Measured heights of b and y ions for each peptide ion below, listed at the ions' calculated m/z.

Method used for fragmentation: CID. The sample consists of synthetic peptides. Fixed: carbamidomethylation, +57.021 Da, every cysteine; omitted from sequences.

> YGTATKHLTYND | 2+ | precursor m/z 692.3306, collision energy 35
221.09 3 b2
248.09 20 y2
322.14 11 b3
380.19 2 b7 2+
381.67 2 y6 2+
393.18 6 b4
411.15 21 y3
436.73 1 b8 2+
487.26 16 b9 2+
494.22 11 b5
496.25 8 y8 2+
512.20 29 y4
531.76 11 y9 2+
568.79 47 b10 2+
582.29 27 y10 2+
610.80 25 y11 2+
622.32 13 b6
625.28 100 y5
759.38 6 b7
762.34 28 y6
872.46 79 b8
890.44 25 y7
973.51 72 b9
991.48 38 y8
1062.52 13 y9
1136.57 37 b10
1163.57 2 y10
1220.59 1 y11

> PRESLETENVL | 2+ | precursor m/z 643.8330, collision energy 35
231.17 2 y2
254.16 2 b2
345.21 4 y3
470.24 2 b4
471.73 4 b8 2+
528.75 61 b9 2+
575.30 2 y5
578.29 100 b10 2+
583.32 5 b5
712.36 16 b6
813.41 5 b7
942.45 11 b8
1056.50 12 b9

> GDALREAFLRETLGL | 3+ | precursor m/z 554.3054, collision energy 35
189.12 6 y2
302.21 2 y3
357.18 1 b4
430.72 2 b8 2+
474.78 1 y8 2+
487.26 4 b9 2+
532.30 2 y5
565.31 2 b10 2+
680.35 11 b12 2+
688.40 3 y6
709.41 1 y12 2+
736.90 100 b13 2+
744.93 1 y13 2+
765.41 32 b14 2+
801.48 2 y7

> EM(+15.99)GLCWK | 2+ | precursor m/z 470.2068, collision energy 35
147.11 4 y1
277.09 3 b2
333.19 28 y2
334.11 5 b3
405.69 2 y6 2+
447.19 2 b4
493.22 100 y3
606.31 4 y4
607.22 2 b5
663.33 40 y5